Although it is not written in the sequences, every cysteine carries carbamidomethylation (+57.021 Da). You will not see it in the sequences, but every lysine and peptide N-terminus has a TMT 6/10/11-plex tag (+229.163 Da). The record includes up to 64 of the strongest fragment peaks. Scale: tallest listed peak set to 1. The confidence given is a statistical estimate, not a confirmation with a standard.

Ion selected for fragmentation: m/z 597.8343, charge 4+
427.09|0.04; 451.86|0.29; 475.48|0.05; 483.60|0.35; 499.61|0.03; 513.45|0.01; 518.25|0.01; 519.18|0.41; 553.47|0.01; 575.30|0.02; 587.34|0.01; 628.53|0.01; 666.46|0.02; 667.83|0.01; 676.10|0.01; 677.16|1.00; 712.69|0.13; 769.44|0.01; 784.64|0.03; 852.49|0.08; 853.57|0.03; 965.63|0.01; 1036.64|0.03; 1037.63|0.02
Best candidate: PLLIGELAPEEPSQDHGK (high)
Modifications: only the fixed ones
Monoisotopic mass: 2387.3102 Da
Precursor mass error: -0.9 ppm
Bond coverage: 4 of 17
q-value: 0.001
Organism: Homo sapiens
Neutral mass: 2387.308 Da
Order not shown by the fragments: P1-I4, G5-E6, P9-K18
Marked peaks:
* 677.16 = y10++
* 483.60 = b7++
* 451.86 = y10+++
* 712.69 = y11++
* 852.49 = b6+
* 475.48 = y11+++
* 1036.64 = b8+
* 853.57 = b6+ 13C
* 666.46 = b4+
* 1037.63 = b8+ 13C
* 965.63 = b7+

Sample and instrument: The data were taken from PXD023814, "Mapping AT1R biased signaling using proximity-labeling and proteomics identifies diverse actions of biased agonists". Source species: Homo sapiens. The study maps proteins near the angiotensin II type 1 receptor (AT1R) after stimulation with six ligands of different bias (full agonist, partial agonist, G protein-biased and beta-arrestin-biased agonists) at 90 s, 10 min and 60 min, using APEX peroxidase proximity labeling in receptor-overexpressing cells. Biotinylated proteins were enriched and quantified by multiplexed TMT proteomics, with four independent experiments per time point. Recorded for this sample: material: cells (streptavidin-enriched proximity-labeled proteins); genotype: doxycycline-inducible AT1R-APEX overexpression; extract: biotin-streptavidin enrichment; method: TMT multiplexed labeling, Orbitrap. Digestion: trypsin. The spectra were recorded with CID fragmentation. MS2 resolution: low (0.5 m/z tolerance).